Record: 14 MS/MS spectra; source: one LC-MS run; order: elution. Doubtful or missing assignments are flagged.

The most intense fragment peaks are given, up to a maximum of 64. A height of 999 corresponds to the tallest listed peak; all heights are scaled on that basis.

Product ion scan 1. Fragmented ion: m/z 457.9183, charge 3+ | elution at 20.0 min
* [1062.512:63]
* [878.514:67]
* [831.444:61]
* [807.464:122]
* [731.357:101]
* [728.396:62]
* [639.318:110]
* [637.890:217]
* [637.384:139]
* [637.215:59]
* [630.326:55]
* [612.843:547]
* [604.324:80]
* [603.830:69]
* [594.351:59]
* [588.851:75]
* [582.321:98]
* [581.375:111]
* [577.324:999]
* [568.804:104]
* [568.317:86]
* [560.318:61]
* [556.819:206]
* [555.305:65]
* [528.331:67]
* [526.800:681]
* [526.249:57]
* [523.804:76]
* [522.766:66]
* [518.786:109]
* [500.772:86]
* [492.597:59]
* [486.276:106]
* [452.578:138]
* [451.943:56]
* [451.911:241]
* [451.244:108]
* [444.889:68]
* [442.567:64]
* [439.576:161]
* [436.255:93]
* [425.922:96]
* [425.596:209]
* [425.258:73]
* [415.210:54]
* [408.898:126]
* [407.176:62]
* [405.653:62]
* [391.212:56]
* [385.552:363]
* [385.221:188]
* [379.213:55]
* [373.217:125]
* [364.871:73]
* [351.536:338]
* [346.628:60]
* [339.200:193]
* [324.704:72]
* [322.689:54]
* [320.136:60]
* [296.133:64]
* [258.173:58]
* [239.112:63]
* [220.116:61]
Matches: {"FATHGLTEALRR": "good, 90%"}
Formula: C60H98N20O17
Ions assigned:
| m/z | ion |
|---|---|
| 577.324 | y10^2 |
| 526.800 | y9^2 |
| 612.843 | y11^2 |
| 351.536 | y9^3 |
| 451.911 | p-H2O^3 |
| 385.221 | y10^3 |
| 408.898 | y11^3 |
| 373.217 | y6^2 |
| 568.804 | y10-NH3^2 |
| 568.317 | y10-H2O^2 |
| 604.324 | y11-NH3^2 |
| 603.830 | y11-H2O^2 |
| 296.133 | internal THG |
| 728.396 | y6-NH3 |
| 258.173 | y4^2 |

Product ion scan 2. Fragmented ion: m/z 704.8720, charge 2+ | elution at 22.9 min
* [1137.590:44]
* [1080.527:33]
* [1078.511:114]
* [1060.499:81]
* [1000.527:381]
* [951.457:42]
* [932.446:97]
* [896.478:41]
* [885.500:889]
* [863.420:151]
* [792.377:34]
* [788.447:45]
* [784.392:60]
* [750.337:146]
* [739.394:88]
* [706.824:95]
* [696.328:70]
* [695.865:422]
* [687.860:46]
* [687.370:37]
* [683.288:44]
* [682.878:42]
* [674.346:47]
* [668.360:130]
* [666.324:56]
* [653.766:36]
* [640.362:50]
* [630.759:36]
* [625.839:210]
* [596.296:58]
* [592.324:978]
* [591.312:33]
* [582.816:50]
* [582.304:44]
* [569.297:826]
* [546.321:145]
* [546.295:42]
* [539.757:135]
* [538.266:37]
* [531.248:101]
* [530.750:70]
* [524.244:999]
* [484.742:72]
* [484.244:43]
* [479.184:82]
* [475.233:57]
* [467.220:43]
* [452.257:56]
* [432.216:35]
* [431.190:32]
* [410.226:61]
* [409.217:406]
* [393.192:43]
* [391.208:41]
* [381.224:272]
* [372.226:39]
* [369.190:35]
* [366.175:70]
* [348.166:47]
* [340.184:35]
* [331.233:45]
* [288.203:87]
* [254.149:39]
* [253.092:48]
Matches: {"ASLHDPEISQLAK": "firm, 99%"}
Formula: C61H101N17O21
Ions assigned:
| m/z | ion |
|---|---|
| 524.244 | b5 |
| 885.500 | y8 |
| 569.297 | y10^2 |
| 695.865 | p-H2O^2 |
| 409.217 | b4 |
| 1000.527 | y9 |
| 381.224 | a4 |
| 625.839 | y11^2 |
| 863.420 | b8 |
| 750.337 | b7 |
| 546.321 | y5 |
| 539.757 | b10^2 |
| 668.360 | internal PEISQL |
| 1078.511 | b10 |
| 531.248 | b10-NH3^2 |
| 932.446 | b9-H2O |
| 479.184 | internal HDPE |
| 1060.499 | b10-H2O |
| 366.175 | internal LHD |
| 530.750 | b10-H2O^2 |
| 596.296 | b11^2 |
| 253.092 | internal HD |
| 331.233 | y3 |
| 788.447 | y7 |
| 1137.590 | y10 |
| 391.208 | b4-H2O |
| 254.149 | b3-H2O |
| 340.184 | internal PEI |
| 432.216 | b8^2 |

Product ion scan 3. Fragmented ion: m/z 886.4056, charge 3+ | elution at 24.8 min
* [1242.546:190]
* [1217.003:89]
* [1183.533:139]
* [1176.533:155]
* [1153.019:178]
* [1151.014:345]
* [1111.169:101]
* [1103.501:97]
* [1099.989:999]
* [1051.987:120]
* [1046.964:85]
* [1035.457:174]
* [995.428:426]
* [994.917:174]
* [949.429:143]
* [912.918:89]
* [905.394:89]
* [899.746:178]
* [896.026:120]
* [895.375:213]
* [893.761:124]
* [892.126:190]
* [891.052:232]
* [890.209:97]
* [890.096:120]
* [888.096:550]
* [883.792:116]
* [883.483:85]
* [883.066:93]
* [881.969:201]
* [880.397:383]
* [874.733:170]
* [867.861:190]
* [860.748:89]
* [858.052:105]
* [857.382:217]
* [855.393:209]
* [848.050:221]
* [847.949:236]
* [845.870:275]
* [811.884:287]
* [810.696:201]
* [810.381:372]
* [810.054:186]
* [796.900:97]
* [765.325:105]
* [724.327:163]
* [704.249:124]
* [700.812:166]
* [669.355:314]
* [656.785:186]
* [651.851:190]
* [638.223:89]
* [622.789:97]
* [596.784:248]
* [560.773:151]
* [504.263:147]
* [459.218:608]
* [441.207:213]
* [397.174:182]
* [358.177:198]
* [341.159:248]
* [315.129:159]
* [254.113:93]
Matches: {"NDKTPLPSFEESEYADNTDSNKR": "good, 90%"}
Formula: C111H169N31O45
Ions assigned:
| m/z | ion |
|---|---|
| 1099.989 | y19^2 |
| 459.218 | b4 |
| 880.397 | p-H2O^3 |
| 669.355 | b6 |
| 845.870 | b15-H2O^2 |
| 441.207 | b4-H2O |
| 358.177 | b3 |
| 656.785 | y11^2 |
| 994.917 | y17^2 |
| 949.429 | y8 |
| 1183.533 | y10 |

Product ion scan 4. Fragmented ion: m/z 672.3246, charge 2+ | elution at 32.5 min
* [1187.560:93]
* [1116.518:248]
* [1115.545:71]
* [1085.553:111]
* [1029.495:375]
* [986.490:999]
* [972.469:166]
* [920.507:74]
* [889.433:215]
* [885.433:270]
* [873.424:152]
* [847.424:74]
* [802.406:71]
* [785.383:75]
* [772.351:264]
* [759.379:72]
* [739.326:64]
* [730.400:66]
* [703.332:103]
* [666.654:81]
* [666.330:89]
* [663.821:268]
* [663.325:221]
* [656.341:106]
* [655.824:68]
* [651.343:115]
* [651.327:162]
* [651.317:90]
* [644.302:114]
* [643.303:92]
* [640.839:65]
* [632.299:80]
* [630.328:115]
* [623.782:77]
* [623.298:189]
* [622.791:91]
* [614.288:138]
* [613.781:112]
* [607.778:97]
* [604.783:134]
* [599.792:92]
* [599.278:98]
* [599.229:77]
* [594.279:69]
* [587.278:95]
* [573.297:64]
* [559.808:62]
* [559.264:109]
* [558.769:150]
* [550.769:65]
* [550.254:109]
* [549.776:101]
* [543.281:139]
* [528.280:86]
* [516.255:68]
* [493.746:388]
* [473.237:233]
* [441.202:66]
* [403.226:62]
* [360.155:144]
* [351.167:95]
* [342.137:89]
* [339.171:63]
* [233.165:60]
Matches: {"VGASGSLEDYFAK": "firm, 99%"}
Formula: C60H90N14O21
Ions assigned:
| m/z | ion |
|---|---|
| 1029.495 | y9 |
| 885.433 | y7 |
| 663.821 | p-NH3^2 |
| 772.351 | y6 |
| 1116.518 | y10 |
| 663.325 | p-H2O^2 |
| 972.469 | y8 |
| 558.769 | y10^2 |
| 614.288 | y12-NH3^2 |
| 613.781 | y12-H2O^2 |
| 550.254 | y10-NH3^2 |
| 1187.560 | y11 |
| 643.303 | y5 |
| 622.791 | y12^2 |
| 528.280 | y4 |
| 594.279 | y11^2 |
| 441.202 | b6-H2O |

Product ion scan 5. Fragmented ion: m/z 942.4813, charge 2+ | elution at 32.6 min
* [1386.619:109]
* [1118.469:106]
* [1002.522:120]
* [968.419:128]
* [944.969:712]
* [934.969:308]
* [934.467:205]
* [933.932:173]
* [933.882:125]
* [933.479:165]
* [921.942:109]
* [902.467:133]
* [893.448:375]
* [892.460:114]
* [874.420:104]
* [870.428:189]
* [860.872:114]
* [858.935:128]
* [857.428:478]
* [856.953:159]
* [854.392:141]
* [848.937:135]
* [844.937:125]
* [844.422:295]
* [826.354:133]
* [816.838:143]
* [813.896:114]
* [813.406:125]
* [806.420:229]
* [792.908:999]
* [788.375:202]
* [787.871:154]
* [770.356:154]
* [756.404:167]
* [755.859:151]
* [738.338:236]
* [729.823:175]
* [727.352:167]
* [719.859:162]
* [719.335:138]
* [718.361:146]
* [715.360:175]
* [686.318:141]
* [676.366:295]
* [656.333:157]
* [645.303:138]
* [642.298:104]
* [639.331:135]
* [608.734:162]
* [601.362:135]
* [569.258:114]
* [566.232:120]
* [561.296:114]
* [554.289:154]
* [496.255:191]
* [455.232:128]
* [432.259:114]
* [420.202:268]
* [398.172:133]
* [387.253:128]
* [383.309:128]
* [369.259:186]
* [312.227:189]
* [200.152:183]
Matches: {"VAEPVGDKWQVNEWVK": "good, 90%"}
Formula: C87H130N22O25
Ions assigned:
| m/z | ion |
|---|---|
| 792.908 | y13^2 |
| 857.428 | y14^2 |
| 756.404 | y6-H2O |
| 933.479 | p-H2O^2 |
| 902.467 | y7 |
| 432.259 | y3 |
| 561.296 | y4 |

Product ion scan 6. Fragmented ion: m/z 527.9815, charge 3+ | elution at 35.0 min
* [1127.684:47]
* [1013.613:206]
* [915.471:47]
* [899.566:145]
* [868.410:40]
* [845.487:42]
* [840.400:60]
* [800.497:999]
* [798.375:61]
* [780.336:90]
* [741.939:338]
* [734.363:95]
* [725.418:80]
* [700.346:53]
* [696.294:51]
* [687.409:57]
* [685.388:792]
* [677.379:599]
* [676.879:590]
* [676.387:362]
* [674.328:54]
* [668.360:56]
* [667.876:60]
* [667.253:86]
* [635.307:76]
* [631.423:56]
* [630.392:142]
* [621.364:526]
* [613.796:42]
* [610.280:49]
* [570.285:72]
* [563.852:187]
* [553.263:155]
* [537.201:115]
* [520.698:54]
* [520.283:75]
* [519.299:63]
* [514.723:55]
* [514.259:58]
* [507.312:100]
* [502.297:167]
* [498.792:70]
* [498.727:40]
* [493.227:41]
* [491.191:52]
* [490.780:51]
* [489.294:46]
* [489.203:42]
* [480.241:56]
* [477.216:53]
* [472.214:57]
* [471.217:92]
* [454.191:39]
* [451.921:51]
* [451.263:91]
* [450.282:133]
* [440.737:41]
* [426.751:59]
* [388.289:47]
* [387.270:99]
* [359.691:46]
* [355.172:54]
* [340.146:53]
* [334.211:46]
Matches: {"VLQDLNVGIKDVIR": "firm, 99%"}
Formula: C70H124N20O21
Ions assigned:
| m/z | ion |
|---|---|
| 800.497 | y7 |
| 685.388 | y12^2 |
| 677.379 | y12-NH3^2 M+1 |
| 676.879 | y12-NH3^2 |
| 621.364 | y11^2 |
| 676.387 | y12-H2O^2 |
| 741.939 | y13^2 |
| 1013.613 | y9 |
| 563.852 | y10^2 |
| 502.297 | y4 |
| 899.566 | y8 |
| 630.392 | y5 |
| 450.282 | y8^2 |
| 507.312 | y9^2 |
| 387.270 | y3 |
| 471.217 | internal QDLN |
| 498.792 | y9-NH3^2 |

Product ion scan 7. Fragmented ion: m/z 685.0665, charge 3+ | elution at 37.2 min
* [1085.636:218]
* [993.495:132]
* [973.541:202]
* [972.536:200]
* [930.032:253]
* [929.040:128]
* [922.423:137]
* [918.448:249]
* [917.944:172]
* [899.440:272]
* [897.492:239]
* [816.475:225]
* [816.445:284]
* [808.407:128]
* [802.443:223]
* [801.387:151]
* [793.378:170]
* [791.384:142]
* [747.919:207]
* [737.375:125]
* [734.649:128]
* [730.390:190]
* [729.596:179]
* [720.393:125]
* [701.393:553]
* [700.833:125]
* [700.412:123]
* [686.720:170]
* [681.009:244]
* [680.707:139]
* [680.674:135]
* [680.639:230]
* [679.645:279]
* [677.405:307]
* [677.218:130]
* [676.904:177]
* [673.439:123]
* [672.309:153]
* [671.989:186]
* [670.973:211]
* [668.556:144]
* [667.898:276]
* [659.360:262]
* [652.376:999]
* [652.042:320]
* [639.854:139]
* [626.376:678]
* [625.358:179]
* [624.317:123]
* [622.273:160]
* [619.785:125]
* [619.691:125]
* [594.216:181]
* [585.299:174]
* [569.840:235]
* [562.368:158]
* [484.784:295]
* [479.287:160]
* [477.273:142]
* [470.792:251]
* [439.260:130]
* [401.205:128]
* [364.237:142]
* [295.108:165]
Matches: {"VPLLHIASHLGITPTQLSR": "good, 90%"}
Formula: C93H157N27O25
Ions assigned:
| m/z | ion |
|---|---|
| 626.376 | b12^2 |
| 701.393 | y6 |
| 652.042 | y18^3 |
| 484.784 | b9^2 |
| 667.898 | b13-H2O^2 |
| 569.840 | b11^2 |
| 802.443 | y7 |
| 1085.636 | y10 |
| 973.541 | y9 M+1 |
| 972.536 | y9 |
| 676.904 | b13^2 |
| 364.237 | internal LLH |
| 929.040 | y17^2 |
| 619.691 | y17^3 |
| 673.439 | b6 |

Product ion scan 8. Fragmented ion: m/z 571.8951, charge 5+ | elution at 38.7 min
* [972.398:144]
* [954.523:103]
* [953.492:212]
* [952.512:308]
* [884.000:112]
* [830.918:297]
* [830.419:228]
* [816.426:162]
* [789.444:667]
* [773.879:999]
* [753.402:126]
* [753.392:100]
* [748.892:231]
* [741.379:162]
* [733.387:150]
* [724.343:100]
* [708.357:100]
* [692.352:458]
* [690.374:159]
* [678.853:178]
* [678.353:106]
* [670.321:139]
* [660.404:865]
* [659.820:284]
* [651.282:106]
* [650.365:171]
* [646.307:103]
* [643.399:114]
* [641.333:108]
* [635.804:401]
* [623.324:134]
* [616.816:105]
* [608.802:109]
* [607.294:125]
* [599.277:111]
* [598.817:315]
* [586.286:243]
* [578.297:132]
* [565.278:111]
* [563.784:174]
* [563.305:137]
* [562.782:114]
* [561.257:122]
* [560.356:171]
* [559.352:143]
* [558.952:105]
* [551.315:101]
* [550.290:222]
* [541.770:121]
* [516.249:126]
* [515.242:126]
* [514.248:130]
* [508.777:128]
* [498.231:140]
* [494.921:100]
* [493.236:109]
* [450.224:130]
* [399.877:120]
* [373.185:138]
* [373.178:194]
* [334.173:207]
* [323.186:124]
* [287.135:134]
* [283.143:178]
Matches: {"YIGLKDENTHFLDLPFYETGQVKK": "good, 90%"}
Formula: C133H199N31O39
Ions assigned:
| m/z | ion |
|---|---|
| 773.879 | b13^2 |
| 660.404 | y6 |
| 789.444 | y7 |
| 598.817 | y10^2 |
| 952.512 | y8 |
| 830.918 | b14^2 M+1 |
| 659.820 | b11^2 |
| 586.286 | b10^2 |
| 830.419 | b14^2 |
| 550.290 | y9^2 |
| 953.492 | y16-NH3^2 |
| 334.173 | b3 |
| 690.374 | b6 |
| 559.352 | y5 |
| 287.135 | internal TGQ |
| 516.249 | b13^3 |
| 541.770 | y9-NH3^2 |

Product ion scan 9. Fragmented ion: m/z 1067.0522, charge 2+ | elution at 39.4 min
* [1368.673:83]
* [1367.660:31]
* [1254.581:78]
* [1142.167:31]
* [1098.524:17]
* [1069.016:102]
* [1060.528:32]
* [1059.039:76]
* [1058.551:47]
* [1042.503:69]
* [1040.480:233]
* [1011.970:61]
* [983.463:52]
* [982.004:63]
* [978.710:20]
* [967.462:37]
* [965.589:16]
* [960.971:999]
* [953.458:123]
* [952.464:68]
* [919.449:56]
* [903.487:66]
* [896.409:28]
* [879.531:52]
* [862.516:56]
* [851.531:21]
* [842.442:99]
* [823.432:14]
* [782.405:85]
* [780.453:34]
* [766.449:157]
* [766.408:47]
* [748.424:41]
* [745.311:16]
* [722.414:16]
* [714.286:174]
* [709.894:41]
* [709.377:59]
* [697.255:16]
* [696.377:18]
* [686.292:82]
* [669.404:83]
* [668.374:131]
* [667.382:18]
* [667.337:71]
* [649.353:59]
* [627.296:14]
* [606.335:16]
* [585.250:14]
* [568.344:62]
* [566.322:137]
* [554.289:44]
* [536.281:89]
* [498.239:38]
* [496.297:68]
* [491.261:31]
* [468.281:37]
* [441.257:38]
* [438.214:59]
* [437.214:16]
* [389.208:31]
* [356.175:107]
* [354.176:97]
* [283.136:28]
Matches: {"IVPNAATVLDVGC(+57.02)GAGNYTLK": "good, 90%"}
Formula: C93H153N25O30S
Ions assigned:
| m/z | ion |
|---|---|
| 960.971 | y19^2 |
| 1040.480 | y10 |
| 766.449 | b8 |
| 566.322 | b6 |
| 354.176 | internal PNAA |
| 1254.581 | y12 |
| 952.464 | y19-NH3^2 |
| 862.516 | b9-NH3 |
| 879.531 | b9 |
| 983.463 | y9 |
| 766.408 | y7 |
| 1058.551 | p-NH3^2 |
| 748.424 | b8-H2O |
| 1367.660 | y13 |
| 851.531 | a9 |
| 667.382 | b7 |
| 823.432 | y8 |

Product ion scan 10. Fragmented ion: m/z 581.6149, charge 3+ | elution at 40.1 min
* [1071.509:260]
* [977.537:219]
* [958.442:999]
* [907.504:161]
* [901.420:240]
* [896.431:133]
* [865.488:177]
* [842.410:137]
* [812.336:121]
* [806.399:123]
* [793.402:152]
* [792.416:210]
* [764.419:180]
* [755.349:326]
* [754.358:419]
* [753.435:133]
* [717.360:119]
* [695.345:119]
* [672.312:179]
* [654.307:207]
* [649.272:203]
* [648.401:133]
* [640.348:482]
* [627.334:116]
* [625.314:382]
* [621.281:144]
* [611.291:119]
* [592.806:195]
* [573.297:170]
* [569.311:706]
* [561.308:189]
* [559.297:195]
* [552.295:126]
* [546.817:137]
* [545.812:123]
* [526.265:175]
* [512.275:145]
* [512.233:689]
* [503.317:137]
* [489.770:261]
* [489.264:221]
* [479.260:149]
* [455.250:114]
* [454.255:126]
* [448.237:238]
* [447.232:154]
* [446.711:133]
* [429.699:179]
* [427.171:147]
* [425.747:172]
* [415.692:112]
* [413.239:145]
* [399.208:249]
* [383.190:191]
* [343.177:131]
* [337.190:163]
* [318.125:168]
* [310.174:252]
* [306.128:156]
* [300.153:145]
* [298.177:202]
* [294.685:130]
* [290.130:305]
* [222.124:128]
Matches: {"MWGPSIIGFGSYHYK": "firm, 99%"}
Formula: C84H115N19O20S
Ions assigned:
| m/z | ion |
|---|---|
| 958.442 | y8 |
| 754.358 | y6 |
| 290.130 | a2 |
| 1071.509 | y9 |
| 310.174 | y2 |
| 901.420 | y7 |
| 654.307 | b6-H2O |
| 592.806 | y10^2 |
| 672.312 | b6 |
| 318.125 | b2 |
| 447.232 | y3 |
| 842.410 | b8 |
| 806.399 | y14^2 |

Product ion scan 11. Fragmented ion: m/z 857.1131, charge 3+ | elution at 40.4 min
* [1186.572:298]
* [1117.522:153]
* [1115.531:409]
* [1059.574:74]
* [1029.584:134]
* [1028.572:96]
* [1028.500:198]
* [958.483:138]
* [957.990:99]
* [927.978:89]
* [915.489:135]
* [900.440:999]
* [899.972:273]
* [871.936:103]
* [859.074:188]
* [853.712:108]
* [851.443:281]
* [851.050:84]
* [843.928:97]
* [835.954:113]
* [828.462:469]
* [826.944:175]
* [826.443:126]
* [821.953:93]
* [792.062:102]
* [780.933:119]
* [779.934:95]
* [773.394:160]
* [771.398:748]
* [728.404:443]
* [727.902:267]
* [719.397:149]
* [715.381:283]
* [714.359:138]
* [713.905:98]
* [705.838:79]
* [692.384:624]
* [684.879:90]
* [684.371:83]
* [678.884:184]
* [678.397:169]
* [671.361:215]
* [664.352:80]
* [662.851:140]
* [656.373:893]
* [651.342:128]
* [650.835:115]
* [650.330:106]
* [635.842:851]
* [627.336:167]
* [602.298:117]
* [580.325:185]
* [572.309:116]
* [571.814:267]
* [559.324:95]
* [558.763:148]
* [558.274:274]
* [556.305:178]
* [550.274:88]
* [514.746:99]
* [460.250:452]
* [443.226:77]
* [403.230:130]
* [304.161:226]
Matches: {"KVNEMILSLNQLASQEDPVGVER": "firm, 99%"}
Formula: C109H185N31O38S
Ions assigned:
| m/z | ion |
|---|---|
| 900.440 | y8 |
| 656.373 | y6 |
| 635.842 | b11^2 |
| 771.398 | y7 |
| 692.384 | b12^2 |
| 828.462 | b7 |
| 460.250 | y4 |
| 728.404 | b13^2 M+1 |
| 1115.531 | y10 |
| 1186.572 | y11 |
| 715.381 | b6 |
| 851.443 | p-NH3^3 |
| 558.274 | y10^2 |
| 899.972 | b16^2 |
| 571.814 | b10^2 |
| 727.902 | b13^2 |
| 304.161 | y2 |
| 1028.500 | y9 |
| 826.944 | b15-NH3^2 |
| 627.336 | b11-NH3^2 |
| 719.397 | b13-NH3^2 |
| 714.359 | y13^2 |
| 915.489 | b8 |
| 403.230 | y3 |
| 651.342 | y12^2 M+2 |
| 826.443 | b15-H2O^2 |
| 602.298 | b5 |
| 650.835 | y12^2 M+1 |
| 650.330 | y12^2 |
| 514.746 | y9^2 |
| 1028.572 | b9 |
| 559.324 | y5 |
| 927.978 | y17^2 |
| 705.838 | y13-NH3^2 |
| 443.226 | y4-NH3 |

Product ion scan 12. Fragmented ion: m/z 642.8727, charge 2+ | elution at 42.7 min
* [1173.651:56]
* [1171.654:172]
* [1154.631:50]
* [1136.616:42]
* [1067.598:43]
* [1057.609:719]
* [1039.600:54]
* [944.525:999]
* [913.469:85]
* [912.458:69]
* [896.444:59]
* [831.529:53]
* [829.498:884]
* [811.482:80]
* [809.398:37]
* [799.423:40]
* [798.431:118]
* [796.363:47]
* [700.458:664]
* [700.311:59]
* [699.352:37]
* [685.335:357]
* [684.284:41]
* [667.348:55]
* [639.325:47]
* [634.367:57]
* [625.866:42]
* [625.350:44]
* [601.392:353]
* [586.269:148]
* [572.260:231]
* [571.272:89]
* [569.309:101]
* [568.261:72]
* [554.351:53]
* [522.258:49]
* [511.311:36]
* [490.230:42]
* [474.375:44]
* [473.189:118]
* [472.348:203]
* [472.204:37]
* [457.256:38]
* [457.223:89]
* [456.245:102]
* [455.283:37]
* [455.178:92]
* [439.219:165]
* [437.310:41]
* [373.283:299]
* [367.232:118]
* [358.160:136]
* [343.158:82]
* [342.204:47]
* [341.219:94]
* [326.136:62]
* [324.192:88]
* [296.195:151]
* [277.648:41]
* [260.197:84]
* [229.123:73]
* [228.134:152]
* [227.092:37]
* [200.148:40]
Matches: {"LNLDEVEVLLK": "firm, 99%"}
Formula: C58H101N13O19
Ions assigned:
| m/z | ion |
|---|---|
| 944.525 | y8 |
| 829.498 | y7 |
| 1057.609 | y9 |
| 700.458 | y6 |
| 601.392 | y5 |
| 373.283 | y3 |
| 472.348 | y4 |
| 1171.654 | y10 |
| 439.219 | b4-NH3 |
| 228.134 | b2 |
| 358.160 | internal LDE |
| 473.189 | internal DEVE |
| 456.245 | b4 |
| 341.219 | b3 |
| 324.192 | b3-NH3 |
| 260.197 | y2 |
| 343.158 | internal NLD |
| 811.482 | y7-H2O |
| 568.261 | b5-NH3 |
| 912.458 | b8 |
| 634.367 | p-NH3^2 |
| 1039.600 | y9-H2O |
| 1154.631 | y10-NH3 |
| 342.204 | internal EVL |
| 796.363 | b7-NH3 |
| 472.204 | internal NLDE |
| 455.283 | internal EVLL |

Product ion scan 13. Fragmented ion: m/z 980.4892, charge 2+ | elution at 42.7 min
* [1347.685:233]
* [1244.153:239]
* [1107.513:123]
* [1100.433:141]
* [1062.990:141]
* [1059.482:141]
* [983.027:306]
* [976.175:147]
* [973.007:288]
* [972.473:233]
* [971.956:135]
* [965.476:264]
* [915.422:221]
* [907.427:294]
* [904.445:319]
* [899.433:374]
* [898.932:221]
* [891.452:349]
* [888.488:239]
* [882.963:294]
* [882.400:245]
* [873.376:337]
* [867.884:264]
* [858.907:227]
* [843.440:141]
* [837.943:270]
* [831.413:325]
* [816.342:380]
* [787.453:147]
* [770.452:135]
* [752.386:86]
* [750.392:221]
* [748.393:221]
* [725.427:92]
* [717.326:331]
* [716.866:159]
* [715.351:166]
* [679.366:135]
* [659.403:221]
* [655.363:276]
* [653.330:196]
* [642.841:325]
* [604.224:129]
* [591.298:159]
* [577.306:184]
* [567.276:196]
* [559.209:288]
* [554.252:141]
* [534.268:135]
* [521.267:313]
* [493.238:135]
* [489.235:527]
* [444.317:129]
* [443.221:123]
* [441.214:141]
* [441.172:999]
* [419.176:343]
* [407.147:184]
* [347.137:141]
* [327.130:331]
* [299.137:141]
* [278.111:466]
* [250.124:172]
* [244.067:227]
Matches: {"YNYYINNLDEVDALLK": "good, 90%"}
Formula: C90H134N20O29
Ions assigned:
| m/z | ion |
|---|---|
| 441.172 | b3 |
| 278.111 | b2 |
| 717.326 | b5 |
| 787.453 | y7 |
| 971.956 | p-NH3^2 |
| 444.317 | y4 |

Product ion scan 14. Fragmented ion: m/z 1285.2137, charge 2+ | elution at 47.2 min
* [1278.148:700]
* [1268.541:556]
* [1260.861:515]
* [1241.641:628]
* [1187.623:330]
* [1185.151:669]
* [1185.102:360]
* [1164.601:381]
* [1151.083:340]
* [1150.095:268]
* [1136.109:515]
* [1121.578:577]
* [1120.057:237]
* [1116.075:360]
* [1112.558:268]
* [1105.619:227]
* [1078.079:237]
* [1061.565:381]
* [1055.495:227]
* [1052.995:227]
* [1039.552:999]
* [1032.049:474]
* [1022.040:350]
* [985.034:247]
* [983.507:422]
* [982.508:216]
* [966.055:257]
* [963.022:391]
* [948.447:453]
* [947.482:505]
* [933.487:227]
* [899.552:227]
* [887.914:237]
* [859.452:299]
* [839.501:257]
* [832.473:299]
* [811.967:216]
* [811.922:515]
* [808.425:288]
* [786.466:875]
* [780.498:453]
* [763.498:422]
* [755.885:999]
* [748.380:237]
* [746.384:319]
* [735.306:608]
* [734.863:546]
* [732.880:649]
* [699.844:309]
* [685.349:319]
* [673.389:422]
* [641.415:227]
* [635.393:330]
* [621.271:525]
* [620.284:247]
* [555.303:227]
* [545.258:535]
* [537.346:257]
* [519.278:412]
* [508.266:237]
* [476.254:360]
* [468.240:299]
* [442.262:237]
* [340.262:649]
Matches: {"IIIAGNVVTGEMTEELLLAGADIVK": "tentative, 60%"}
Ions assigned:
| m/z | ion |
|---|---|
| 786.466 | y8 |
| 340.262 | b3 |
| 780.498 | b8 |
| 673.389 | y7 |
| 899.552 | y9 |

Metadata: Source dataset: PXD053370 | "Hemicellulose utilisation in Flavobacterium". Sampled organism(s): Flavobacterium sp. F52. Sample conditions: strain: DSM2064 (UW101); material: whole cells; medium: minimal A medium with xyloglucan. The digestion used trypsin. MS/MS acquired on Orbitrap Fusion.